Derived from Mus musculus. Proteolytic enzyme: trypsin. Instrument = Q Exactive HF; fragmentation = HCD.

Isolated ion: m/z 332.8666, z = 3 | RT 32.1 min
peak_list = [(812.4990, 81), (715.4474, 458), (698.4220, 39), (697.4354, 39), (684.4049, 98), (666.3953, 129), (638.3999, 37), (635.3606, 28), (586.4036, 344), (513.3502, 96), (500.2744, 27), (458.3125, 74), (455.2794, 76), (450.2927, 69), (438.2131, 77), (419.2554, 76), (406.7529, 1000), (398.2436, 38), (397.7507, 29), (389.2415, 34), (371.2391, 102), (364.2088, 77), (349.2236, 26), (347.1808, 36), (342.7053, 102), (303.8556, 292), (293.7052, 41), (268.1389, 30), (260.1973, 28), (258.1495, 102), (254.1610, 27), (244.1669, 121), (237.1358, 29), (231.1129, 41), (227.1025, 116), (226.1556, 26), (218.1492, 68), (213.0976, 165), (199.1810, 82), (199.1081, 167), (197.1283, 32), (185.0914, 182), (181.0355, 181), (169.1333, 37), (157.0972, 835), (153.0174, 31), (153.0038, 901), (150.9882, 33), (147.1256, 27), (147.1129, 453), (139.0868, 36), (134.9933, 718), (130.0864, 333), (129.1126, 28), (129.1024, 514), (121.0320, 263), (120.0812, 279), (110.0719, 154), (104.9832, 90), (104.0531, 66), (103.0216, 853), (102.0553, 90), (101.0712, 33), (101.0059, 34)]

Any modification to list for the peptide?
No modifications to list.

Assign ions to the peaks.
147.11 y1 | 218.15 y2 | 586.40 y5 | 293.71 y5 2+ | 715.45 y6 | 812.50 y7 | 406.75 y7 2+ | 455.28 y8 2+ | 303.86 y8 3+ | 185.09 b2 | 129.10 y1-H2O | 130.09 y1-NH3 | 697.44 y6-H2O | 698.42 y6-NH3 | 349.22 y6-H2O 2+ | 397.75 y7-H2O 2+ | 398.24 y7-NH3 2+ | 157.10 a2 | 666.40 PELRVA internal | 102.06 imm. E | 129.11 imm. R

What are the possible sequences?
  SPPELRVAK	99%